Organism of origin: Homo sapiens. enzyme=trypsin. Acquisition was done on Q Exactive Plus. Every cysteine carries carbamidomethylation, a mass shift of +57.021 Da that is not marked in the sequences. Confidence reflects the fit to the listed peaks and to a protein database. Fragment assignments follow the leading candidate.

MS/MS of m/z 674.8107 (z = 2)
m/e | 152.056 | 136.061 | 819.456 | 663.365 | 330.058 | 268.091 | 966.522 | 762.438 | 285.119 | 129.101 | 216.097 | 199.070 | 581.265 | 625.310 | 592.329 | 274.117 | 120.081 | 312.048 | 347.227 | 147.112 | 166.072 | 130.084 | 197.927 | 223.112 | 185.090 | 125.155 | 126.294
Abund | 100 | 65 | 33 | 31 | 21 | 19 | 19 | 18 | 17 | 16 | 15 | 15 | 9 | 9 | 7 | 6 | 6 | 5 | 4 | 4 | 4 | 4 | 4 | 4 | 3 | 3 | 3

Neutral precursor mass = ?
By the relation M = (m/z − 1.00728) × 2, M is 1347.607 Da.

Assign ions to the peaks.
120.081 -> imm(F), 129.101 -> y1-H2O, 130.084 -> y1-NH3, 147.112 -> y1, 199.070 -> b2-NH3, 216.097 -> b2, 285.119 -> b3-H3PO4, 347.227 -> y3, 592.329 -> y6, 663.365 -> y7, 762.438 -> y8, 819.456 -> y9, 966.522 -> y10

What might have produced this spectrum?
{"SQS[+79.9663]FGVASASSIK": "99%"}

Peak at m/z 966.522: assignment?
m/z: 966.522 | Ion: y10 | Description: the last 10 residues (FGVASASSIK), charge 1+

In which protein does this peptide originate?
Smoothelin-like protein 2 (SMTNL2, Q2TAL5), residues 342 to 354.

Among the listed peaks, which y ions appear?
y1, y3, y6, y7, y8, y9 and y10.

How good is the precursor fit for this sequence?
From the calculated m/z, 674.8109, an error of -0.2 ppm follows.